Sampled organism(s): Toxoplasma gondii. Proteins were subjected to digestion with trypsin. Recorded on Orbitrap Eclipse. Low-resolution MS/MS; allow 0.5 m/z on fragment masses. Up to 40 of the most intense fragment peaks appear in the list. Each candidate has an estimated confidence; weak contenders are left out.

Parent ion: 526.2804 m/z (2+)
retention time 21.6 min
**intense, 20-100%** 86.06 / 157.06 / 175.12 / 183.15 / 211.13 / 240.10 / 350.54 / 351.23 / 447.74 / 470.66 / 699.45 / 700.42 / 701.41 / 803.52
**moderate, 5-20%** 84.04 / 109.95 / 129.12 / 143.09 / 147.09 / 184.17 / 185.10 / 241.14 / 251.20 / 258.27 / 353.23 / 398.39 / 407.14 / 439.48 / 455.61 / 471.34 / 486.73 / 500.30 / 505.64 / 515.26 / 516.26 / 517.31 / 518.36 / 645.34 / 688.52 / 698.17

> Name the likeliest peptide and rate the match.
AAPLPSPGGER - high

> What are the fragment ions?
175.12  y1
515.26  y5
258.27  y5²⁺
699.45  y7
350.54  y7²⁺
143.09  b2
240.10  b3
353.23  b4
157.06  y1-H2O
86.06  imm L/I